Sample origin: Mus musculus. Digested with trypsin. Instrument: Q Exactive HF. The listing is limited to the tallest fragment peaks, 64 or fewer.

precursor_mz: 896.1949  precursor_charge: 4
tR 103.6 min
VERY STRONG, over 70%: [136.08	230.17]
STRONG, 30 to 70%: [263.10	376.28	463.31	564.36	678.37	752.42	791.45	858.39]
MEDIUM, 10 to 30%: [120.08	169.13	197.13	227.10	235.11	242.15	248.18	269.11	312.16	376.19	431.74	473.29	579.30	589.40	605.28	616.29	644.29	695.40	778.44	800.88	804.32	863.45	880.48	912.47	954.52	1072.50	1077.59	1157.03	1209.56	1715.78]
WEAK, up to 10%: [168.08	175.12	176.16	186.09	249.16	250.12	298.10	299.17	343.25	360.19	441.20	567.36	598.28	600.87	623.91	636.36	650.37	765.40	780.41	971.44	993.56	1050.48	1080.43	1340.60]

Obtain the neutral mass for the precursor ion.
Result 3580.750 Da; calc: (m/z − 1.00728) × 4.

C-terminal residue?
Lysine (K)

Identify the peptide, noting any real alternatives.
DFIMHC[+57.0215]FEYK[+229.1629]DPETGVNYLIQGMTSK[+229.1629]
Match confidence: 99%

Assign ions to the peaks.
ion	m/z
imm(Y)	136.08
intact tag	230.17
y1	376.28
y3	564.36
y2	463.31
y5	752.42
y4-NH3	678.37
b2	263.10
b11++	858.39
a2	235.11
y4	695.40
b3	376.19
y6	880.48
imm(F)	120.08
y6-NH3	863.45
b17++	1157.03
b5	644.29
b11	1715.78
y6-H2O++	431.74
internal MH	269.11
b10++	800.88
internal PE	227.10
a5	616.29
b6	804.32
internal IQ	242.15
internal K[+229.1629]D	473.29
b15++	1050.48
internal PETGVN	598.28
internal QG	186.09
internal HC[+57.0215]	298.10
internal EYK[+229.1629]	650.37
internal YK[+229.1629]D	636.36
y7	993.56
b13++	971.44
internal EYK[+229.1629]D	765.40
internal IQG	299.17
b8	1080.43

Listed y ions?
y1, y2, y3, y4, y5, y6 and y7.

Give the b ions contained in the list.
b2, b3, b5, b6, b8, b10, b11, b13, b15 and b17.

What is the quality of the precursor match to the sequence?
Error +1.6 ppm vs. calculated m/z 896.1934.

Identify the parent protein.
Peroxisomal coenzyme A diphosphatase NUDT7 (Nudt7, Q99P30), residues 169 to 194.